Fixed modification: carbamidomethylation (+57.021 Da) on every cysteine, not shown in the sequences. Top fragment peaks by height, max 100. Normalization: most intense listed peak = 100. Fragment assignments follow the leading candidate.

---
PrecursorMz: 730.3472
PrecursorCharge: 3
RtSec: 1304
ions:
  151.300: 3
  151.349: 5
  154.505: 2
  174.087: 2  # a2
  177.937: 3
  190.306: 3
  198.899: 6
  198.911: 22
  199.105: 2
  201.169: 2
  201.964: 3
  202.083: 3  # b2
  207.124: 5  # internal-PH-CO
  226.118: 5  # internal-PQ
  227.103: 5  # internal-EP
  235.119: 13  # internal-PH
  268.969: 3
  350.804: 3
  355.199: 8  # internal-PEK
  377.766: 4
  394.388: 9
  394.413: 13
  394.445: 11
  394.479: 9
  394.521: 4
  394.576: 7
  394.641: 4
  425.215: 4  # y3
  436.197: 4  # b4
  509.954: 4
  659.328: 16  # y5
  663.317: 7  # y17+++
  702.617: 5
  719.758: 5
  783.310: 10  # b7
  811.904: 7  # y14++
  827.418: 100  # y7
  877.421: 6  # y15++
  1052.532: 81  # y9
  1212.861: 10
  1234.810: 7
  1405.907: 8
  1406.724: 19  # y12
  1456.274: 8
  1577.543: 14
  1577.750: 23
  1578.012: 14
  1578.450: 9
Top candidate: NSPHMSEPEKPQPAPHSYR, highly likely, 90%
Chemical formula: C94H141N29O30S
Precursor error: +3.6 ppm
Intensity explained: 57%
Observed mass: 2188.020 Da

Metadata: Conditions of this sample: organism: Treponema phagedenis; material: cell pellet. The protein sample was treated with trypsin for digestion. The peptides were measured on Q Exactive.